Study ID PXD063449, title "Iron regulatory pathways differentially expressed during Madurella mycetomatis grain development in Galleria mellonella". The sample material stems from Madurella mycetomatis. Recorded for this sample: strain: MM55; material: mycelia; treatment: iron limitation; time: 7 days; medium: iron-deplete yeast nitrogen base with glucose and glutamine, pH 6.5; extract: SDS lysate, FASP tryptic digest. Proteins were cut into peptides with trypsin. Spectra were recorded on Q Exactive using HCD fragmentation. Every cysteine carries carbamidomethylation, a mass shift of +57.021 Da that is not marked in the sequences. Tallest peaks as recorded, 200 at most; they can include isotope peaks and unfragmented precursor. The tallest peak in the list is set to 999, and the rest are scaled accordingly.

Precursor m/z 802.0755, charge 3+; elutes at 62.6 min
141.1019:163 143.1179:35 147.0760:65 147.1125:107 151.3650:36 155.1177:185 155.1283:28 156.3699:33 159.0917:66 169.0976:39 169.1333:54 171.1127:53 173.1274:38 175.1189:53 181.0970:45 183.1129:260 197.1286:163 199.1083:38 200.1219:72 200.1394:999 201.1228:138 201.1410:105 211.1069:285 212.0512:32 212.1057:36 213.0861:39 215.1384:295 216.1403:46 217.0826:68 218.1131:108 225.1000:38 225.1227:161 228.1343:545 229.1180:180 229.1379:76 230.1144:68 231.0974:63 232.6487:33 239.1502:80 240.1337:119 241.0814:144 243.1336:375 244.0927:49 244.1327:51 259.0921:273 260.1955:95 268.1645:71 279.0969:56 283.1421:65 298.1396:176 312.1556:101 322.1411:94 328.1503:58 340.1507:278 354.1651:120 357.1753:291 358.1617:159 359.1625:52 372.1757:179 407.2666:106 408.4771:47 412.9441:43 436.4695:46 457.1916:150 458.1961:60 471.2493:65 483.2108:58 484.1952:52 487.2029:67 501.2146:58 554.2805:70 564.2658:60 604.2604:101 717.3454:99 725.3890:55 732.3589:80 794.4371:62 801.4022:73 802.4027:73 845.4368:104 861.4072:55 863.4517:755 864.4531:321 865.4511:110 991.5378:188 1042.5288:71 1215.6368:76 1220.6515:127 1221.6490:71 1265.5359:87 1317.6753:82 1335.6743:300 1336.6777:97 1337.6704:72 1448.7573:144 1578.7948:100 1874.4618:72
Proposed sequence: NLELEEVEIDTQKPTEEFLK (firm, 99%)
Modifications: none
Calculated monoisotopic mass: 2403.2057 Da
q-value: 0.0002
Protein: Elongation factor 1-gamma 1 (MMYC01_204766, A0A175W7C5)
Location: 26-45
Organism: Madurella mycetomatis
Observed mass: 2403.205 Da
Termini: one end was not made by the enzyme
Order not fixed by the main ion series: N1-L2, L4-E8, T11-Q12, P14-E17
Annotation: 147.11: y1, 171.11: int. PT-28, 181.10: int. PT-18, 199.11: int. PT, 200.14: a2, 201.12: int. EV-28, 201.14: a2 iso1, 211.11: b2-17, 213.09: int. TE-18, 215.14: int. LE-28, 216.14: int. LE-28 iso1, 217.08: int. DT, 225.12: int. LE-18, 228.13: b2, 229.12: int. EV, 229.14: b2 iso1, 230.11: int. TQ, 231.10: int. TE, 241.08: int. EE-18, 243.13: int. LE, 259.09: int. EE, 260.20: y2, 328.15: int. PTE, 340.15: b3-17, 354.17: int. ELE-18, 357.18: b3, 358.16: int. EEV, 359.16: int. EEV iso1, 372.18: int. ELE, 407.27: y3, 457.19: int. PTEE, 458.20: int. PTEE iso1, 487.20: int. EEVE, 501.21: int. ELEE, 604.26: int. PTEEF, 717.35: int. PTEEFL, 845.44: y7-18, 863.45: y7, 864.45: y7 iso1, 865.45: y7 iso2, 991.54: y8, 1220.65: y10, 1221.65: y10 iso1, 1317.68: y11-18, 1335.67: y11, 1336.68: y11 iso1, 1337.67: y11 iso2, 1448.76: y12